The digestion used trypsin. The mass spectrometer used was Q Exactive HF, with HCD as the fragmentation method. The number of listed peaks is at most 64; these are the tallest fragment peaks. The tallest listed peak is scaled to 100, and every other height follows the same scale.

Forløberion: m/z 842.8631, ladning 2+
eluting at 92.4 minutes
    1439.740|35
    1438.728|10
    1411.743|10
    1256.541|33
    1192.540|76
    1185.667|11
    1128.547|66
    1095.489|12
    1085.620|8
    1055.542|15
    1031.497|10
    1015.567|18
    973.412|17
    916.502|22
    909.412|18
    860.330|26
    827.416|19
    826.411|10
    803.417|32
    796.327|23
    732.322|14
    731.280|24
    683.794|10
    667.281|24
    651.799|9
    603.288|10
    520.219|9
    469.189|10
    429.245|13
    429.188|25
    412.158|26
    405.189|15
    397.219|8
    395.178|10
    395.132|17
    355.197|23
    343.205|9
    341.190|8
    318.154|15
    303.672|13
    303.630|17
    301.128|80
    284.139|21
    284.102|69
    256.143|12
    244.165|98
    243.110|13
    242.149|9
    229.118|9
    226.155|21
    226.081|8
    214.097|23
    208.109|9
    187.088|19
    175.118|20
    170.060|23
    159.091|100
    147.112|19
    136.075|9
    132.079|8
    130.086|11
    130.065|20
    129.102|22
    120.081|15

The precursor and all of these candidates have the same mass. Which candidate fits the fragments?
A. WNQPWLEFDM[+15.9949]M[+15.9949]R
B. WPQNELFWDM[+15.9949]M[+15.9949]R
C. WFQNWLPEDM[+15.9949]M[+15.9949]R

Choice A, WNQPWLEFDM[+15.9949]M[+15.9949]R.

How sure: confident
Peaks accounted for:
175.12 → y1
469.19 → y3
731.28 → y5
860.33 → y6
973.41 → y7
1256.54 → y9
301.13 → b2
429.19 → b3
405.19 → y3-CH4SO
520.22 → y4-CH4SO
667.28 → y5-CH4SO
796.33 → y6-CH4SO
909.41 → y7-CH4SO
1095.49 → y8-CH4SO
1192.54 → y9-CH4SO
683.79 → y10-H2O++
284.10 → b2-NH3
412.16 → b3-NH3
120.08 → F immonium
159.09 → W immonium